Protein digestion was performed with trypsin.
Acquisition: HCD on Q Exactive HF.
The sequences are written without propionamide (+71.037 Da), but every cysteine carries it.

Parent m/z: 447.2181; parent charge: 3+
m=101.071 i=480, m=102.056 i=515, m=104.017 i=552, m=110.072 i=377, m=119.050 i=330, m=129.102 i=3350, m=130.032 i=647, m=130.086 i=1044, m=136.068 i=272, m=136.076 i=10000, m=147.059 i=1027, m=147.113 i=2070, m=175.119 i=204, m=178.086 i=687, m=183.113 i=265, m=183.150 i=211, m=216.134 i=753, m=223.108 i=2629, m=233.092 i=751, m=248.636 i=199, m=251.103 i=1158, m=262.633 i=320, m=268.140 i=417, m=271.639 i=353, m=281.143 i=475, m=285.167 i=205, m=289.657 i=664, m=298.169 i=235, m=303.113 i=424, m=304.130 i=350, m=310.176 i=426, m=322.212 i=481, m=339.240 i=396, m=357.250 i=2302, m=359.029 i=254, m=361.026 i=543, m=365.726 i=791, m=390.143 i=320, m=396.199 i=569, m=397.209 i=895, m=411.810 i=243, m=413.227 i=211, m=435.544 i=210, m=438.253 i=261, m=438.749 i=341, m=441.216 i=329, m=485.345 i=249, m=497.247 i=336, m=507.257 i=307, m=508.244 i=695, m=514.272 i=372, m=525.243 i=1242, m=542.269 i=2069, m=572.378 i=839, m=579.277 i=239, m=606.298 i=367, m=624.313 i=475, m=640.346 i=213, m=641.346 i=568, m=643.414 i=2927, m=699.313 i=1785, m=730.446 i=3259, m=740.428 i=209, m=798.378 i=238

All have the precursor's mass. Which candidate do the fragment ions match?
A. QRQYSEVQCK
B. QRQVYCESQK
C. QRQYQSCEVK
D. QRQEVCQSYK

Candidate D, QRQEVCQSYK.

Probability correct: 0.99
Ions assigned: 147.113 (y1+), 310.176 (y2+), 397.209 (y3+), 699.313 (y5+), 798.378 (y6+), 606.298 (y9++), 285.167 (b2+), 413.227 (b3+), 542.269 (b4+), 271.639 (b4++), 129.102 (y1-H2O+), 130.086 (y1-NH3+), 507.257 (y4-H2O+), 508.244 (y4-NH3+), 268.140 (b2-NH3+), 396.199 (b3-NH3+), 525.243 (b4-NH3+), 262.633 (b4-H2O++), 624.313 (b5-NH3+), 101.071 (a1+), 514.272 (a4+), 441.216 (precursor-H2O+++), 303.113 (internal CQ), 390.143 (internal CQS), 102.056 (Imm-E), 136.076 (Imm-Y)
Looks chimeric with: YSASKPLK, 2+, precursor 447.26. Ions: 251.103 (b2+), 357.250 (y3+), 485.345 (y4+), 572.378 (y5+), 643.414 (y6+), 730.446 (y7+)